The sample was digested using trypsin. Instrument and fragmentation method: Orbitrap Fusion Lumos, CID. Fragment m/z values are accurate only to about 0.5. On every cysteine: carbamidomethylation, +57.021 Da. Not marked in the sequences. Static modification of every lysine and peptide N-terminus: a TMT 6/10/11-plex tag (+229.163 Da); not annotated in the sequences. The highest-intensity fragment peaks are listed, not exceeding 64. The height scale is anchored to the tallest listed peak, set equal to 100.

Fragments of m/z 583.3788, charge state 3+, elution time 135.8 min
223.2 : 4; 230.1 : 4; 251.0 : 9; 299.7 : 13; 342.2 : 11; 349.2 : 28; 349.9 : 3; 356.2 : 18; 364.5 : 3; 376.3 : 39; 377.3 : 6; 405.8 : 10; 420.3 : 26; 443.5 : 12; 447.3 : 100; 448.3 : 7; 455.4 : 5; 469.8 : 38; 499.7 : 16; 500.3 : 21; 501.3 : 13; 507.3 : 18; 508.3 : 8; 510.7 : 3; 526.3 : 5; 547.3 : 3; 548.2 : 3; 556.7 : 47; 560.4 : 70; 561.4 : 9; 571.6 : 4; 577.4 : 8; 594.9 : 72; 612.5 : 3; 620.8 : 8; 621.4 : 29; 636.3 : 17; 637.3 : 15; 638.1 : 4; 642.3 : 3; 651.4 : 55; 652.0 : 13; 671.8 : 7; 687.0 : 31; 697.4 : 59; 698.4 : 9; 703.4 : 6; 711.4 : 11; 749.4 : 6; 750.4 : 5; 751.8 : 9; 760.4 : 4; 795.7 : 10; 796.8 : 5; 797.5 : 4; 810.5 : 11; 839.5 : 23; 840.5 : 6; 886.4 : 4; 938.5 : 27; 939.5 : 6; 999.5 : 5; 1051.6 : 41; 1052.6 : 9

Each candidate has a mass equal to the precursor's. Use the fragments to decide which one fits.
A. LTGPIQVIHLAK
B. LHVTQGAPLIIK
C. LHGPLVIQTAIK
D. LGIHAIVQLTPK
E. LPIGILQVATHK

Choice A (LTGPIQVIHLAK).

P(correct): 99%
Peak assignments:
447.3,y2
594.9,b9 2+
560.4,y3
697.4,y4
651.4,b10 2+
1051.6,b8
376.3,y1
469.8,b7 2+
687.0,b11 2+
349.2,y4 2+
938.5,b7
420.3,b6 2+
839.5,b6
356.2,b5 2+
299.7,b4 2+
711.4,b5
810.5,y5
405.8,y5 2+
698.4,y4 M+1
561.4,y3 M+1
1052.6,b8 M+1
448.3,y2 M+1
703.4,y11 2+
939.5,b7 M+1
377.3,y1 M+1
840.5,b6 M+1
455.4,y6 2+
526.3,b8 2+